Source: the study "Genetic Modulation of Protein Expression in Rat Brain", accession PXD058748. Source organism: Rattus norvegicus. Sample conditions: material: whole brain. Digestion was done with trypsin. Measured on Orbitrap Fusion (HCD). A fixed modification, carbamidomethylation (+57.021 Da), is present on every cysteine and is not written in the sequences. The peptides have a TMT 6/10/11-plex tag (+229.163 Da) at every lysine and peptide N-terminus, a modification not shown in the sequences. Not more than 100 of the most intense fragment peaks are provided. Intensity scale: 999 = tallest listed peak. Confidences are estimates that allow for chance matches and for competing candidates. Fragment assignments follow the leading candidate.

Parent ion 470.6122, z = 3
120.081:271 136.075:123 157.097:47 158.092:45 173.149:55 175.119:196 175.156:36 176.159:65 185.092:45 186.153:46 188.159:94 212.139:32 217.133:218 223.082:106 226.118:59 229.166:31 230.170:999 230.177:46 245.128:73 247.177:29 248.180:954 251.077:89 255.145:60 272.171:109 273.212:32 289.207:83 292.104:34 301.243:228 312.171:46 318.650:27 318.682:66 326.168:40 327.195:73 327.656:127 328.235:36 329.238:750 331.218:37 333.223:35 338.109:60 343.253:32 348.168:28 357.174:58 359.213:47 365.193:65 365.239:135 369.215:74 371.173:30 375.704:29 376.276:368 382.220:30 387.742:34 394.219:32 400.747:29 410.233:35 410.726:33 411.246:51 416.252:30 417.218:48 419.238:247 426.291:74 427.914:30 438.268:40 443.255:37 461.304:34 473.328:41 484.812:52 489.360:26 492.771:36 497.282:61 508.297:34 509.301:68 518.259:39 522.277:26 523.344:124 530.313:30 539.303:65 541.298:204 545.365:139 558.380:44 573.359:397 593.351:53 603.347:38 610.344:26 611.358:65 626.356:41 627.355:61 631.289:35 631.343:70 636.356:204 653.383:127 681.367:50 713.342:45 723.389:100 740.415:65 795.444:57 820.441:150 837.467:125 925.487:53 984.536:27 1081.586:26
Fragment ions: y1 +R at 175.119; y2 +P at 272.171; y5 +PQR at 653.383; y5^2 at 327.195; y6 +S at 740.415; y7 +P at 837.467; y7^2 at 419.238; y8 +F at 984.536; y8^2 at 492.771; y9 +P at 1081.586; y9^2 at 541.298; b1 +V at 329.238; b2 +P at 426.291; b3 +F at 573.359; y1-17 at 158.092; y2-17 at 255.145; y3-17 at 411.246; y4-17 at 539.303; y5-17 at 636.356; y5-17^2 at 318.682; y6-17 at 723.389; y7-17 at 820.441; y7-18^2 at 410.233; y7-17^2 at 410.726; a1 at 301.243; a3 at 545.365; int PQR at 382.220; imm(F) at 120.081; tag ion at 230.170
ID: VPFPSPQRPR
Estimated confidence: almost certain
Alternative assignments: n/a
PTMs: only the fixed ones; Calculated monoisotopic mass: 1408.8142 Da; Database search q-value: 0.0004; Measured neutral mass: 1408.815 Da